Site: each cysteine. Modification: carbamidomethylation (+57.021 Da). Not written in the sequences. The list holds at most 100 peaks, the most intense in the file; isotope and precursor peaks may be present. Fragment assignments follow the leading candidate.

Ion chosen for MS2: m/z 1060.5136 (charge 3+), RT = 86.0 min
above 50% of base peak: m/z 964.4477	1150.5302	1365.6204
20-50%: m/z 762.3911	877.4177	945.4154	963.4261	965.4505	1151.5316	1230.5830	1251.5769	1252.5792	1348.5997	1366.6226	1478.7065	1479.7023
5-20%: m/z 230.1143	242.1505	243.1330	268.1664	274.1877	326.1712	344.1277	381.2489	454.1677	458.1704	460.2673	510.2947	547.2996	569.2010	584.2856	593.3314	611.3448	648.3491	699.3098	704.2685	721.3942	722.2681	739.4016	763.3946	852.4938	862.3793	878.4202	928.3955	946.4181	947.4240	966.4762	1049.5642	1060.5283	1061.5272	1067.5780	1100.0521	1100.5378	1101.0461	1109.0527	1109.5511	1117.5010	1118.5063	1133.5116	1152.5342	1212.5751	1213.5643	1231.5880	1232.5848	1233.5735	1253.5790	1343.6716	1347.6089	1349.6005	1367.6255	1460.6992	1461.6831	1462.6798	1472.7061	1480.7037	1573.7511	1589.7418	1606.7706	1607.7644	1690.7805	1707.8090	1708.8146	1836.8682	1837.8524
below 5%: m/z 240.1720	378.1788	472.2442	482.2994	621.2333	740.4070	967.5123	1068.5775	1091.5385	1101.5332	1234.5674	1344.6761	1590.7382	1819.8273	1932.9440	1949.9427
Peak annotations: internal TQ 230.1143; b2 242.1505; internal LE 243.1330; internal PGI 268.1664; y2 274.1877; internal PMD 344.1277; internal PGIL 381.2489; y3 460.2673; internal LETQ 472.2442; internal PGILE 510.2947; y4 547.2996; b6 584.2856; internal PGILET 611.3448; y5 648.3491; b7 699.3098; y6 762.3911; y6 13C 763.3946; b8 862.3793; y7 877.4177; y7 13C 878.4202; b9-18 945.4154; b9-18 13C 946.4181; b9-18 13C2 947.4240; b9 963.4261; y8 964.4477; y8 13C 965.4505; y16-18^2 966.4762; y19-18^2 1100.0521; y19-17^2 1100.5378; y19-17^2 13C 1101.0461; y19^2 1109.0527; y19^2 13C 1109.5511; b11 1117.5010; b11 13C 1118.5063; y9-17 1133.5116; y9 1150.5302; y9 13C 1151.5316; y9 13C2 1152.5342; b12-18 1212.5751; b12-17 1213.5643; b12 1230.5830; b12 13C 1231.5880; b12 13C2 1232.5848; y10 1251.5769; y10 13C 1252.5792; y10 13C2 1253.5790; b13 1343.6716; b13 13C 1344.6761; y11-18 1347.6089; y11-17 1348.5997; y11-17 13C 1349.6005; y11 1365.6204; y11 13C 1366.6226; y11 13C2 1367.6255; y12-18 1460.6992; y12-17 1461.6831; y12-17 13C 1462.6798; b14 1472.7061; y12 1478.7065; y12 13C 1479.7023; y12 13C2 1480.7037; b15 1573.7511; y13-17 1589.7418; y13-17 13C 1590.7382; y13 1606.7706; y13 13C 1607.7644; y14-17 1690.7805; y14 1707.8090; y14 13C 1708.8146; y15-17 1819.8273; y15 1836.8682; y16 1949.9427
Leading candidate: LQGGPMDYTPGILETQLNTWSDNTSWVR 0.90
Mods: none | Molecular formula: C140H211N37O46S | Precursor mass error: +5.0 ppm | Matched intensity: 87% | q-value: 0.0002 | Observed mass: 3178.519 Da | Order not fixed by the main ion series: L1-Q2, G3-M6, P10-G11, V27-R28

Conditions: Species sampled: Segatella baroniae B14. Protein extraction, SDS-PAGE, in-gel tryptic digest, STAGE tips; nano-LC (C18, 110 min gradient) on Q Exactive HF-X, label-free quantification with MaxQuant. The sample: strain: B14; material: cells; medium: M2-B. Digestion of the proteins employed trypsin. Fragmentation type: HCD.